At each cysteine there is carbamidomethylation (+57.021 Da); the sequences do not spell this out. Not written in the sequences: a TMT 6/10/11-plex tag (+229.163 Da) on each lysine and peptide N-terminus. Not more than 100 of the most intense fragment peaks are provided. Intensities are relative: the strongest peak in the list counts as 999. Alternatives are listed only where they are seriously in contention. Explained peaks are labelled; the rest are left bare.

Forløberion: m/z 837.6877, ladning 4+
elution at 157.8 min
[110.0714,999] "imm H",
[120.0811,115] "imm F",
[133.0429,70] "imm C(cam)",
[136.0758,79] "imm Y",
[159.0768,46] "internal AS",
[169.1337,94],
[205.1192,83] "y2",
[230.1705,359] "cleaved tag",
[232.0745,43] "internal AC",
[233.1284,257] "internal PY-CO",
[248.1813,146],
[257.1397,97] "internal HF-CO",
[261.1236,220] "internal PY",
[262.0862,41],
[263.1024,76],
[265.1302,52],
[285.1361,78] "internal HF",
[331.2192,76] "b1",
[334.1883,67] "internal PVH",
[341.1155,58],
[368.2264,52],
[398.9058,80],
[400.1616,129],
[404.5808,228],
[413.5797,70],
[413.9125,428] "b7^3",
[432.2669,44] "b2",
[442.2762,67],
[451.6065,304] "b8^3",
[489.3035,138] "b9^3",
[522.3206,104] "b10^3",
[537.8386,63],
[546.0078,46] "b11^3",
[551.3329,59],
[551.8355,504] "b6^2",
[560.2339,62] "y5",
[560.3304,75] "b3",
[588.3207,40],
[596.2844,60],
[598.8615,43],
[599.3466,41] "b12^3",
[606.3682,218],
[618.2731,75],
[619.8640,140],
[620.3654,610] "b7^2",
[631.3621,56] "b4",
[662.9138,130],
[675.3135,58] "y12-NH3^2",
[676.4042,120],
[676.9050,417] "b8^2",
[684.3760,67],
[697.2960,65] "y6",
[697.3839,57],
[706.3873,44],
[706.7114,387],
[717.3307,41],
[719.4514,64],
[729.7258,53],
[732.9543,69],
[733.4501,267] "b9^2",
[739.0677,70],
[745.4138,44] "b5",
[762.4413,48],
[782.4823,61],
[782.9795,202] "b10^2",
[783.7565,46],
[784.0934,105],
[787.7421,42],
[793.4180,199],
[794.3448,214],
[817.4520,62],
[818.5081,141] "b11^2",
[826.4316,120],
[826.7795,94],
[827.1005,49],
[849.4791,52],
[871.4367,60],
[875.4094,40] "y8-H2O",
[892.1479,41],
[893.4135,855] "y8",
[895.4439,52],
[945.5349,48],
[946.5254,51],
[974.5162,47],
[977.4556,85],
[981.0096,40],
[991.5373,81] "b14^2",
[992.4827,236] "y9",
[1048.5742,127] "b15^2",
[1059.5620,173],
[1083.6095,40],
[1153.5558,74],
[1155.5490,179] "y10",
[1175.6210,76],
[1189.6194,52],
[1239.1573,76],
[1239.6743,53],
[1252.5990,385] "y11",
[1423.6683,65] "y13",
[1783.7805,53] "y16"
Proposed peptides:
- TTQANKHIIVACEGNPYVPVHFDASV and a sodium ion in place of a proton (+21.982 Da), position not fixed by the fragments, 0.90
Protein: Ribonuclease pancreatic (RNASE1, P61823)
Location: 125-150
Protein's organism: Bos taurus
Neutral mass: 3346.722 Da

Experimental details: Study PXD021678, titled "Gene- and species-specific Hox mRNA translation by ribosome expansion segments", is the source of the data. Organism: Mus musculus. The study asks how a stem-loop in the 5' UTR of mouse Hoxa9 mRNA recruits ribosomes through rRNA expansion segment ES9S. RNA-protein complexes were pulled down with 4xS1m-aptamer fusion RNAs (Hoxa9 elements P3 and P4 in C3H/10T1/2 cell lysate; Hoxa9 IRES180 and an unrelated viral IRES in E11.5 embryo lysate) against an aptamer-only control, and quantified by TMT 6plex. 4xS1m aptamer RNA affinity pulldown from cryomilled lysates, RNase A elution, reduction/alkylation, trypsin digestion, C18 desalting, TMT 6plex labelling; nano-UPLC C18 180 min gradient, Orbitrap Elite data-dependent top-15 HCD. Experimental condition: strain: C3H/10T1/2; material: cell lysate; extract: 4xS1m aptamer RNA pulldown, RNase A eluate. The protease used was trypsin. The instrument was LTQ Orbitrap Elite, and the fragmentation method was HCD.